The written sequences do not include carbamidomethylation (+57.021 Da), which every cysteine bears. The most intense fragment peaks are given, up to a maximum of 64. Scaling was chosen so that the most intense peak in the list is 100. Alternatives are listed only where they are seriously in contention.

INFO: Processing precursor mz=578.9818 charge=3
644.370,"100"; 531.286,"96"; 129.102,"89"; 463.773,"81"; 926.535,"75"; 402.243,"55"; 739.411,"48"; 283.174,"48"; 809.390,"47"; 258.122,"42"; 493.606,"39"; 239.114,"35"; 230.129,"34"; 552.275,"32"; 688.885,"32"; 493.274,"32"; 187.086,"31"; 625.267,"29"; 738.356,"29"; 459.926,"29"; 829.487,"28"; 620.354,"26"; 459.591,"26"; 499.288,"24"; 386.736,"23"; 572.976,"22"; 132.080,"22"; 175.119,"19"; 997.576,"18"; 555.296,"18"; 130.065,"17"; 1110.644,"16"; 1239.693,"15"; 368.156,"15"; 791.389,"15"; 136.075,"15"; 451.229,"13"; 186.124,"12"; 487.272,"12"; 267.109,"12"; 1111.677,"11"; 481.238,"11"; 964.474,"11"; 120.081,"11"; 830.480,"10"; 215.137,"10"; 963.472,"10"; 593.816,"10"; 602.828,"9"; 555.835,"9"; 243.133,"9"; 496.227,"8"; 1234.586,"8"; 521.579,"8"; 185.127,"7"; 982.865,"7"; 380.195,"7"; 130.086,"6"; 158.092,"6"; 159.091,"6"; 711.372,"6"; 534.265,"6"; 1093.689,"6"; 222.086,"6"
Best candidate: AWTHELAPGKLEGGLR
Conf.: firm
Calculated monoisotopic mass: 1733.9213 Da
Mass error: +1.3 ppm
Bonds covered: 13 of 15
From protein: NADP-dependent oxidoreductase domain-containing protein (C07D8.6, P91020)
Species: Caenorhabditis elegans
Precursor neutral mass: 1733.924 Da
Order not fixed by the main ion series: G13-L15
Fragment assignments:
  158.09 y1-NH3
  159.09 imm(W)
  175.12 y1
  185.13 internal LA
  186.12 internal GK
  215.14 internal EL-CO
  230.13 a2
  239.11 internal TH
  243.13 internal EL
  258.12 b2
  267.11 internal HE
  283.17 internal PGK
  368.16 internal THE
  380.20 internal HEL
  386.74 y7 2+
  402.24 y4
  451.23 internal HELA
  459.59 y13 3+
  459.93 y13 3+ iso1
  463.77 y9 2+
  481.24 internal THEL
  493.27 y14 3+
  493.61 y14 3+ iso1
  496.23 b4
  499.29 y10 2+
  531.29 y5
  555.30 y15 3+
  555.84 y11 2+
  572.98 precursor-H2O 3+
  593.82 b11-H2O 2+
  602.83 b11 2+
  620.35 y12 2+
  625.27 b5
  644.37 y6
  688.89 y13 2+
  738.36 b6
  739.41 y14 2+
  791.39 b7-H2O
  809.39 b7
  829.49 y8
  926.54 y9
  963.47 b9
  964.47 b9 iso1
  997.58 y10
  1110.64 y11
  1239.69 y12

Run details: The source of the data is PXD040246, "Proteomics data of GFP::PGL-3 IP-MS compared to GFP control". In terms of species, the sample is from Caenorhabditis elegans. Digested with trypsin. Fragment spectra were generated by HCD and measured on Orbitrap Exploris 480.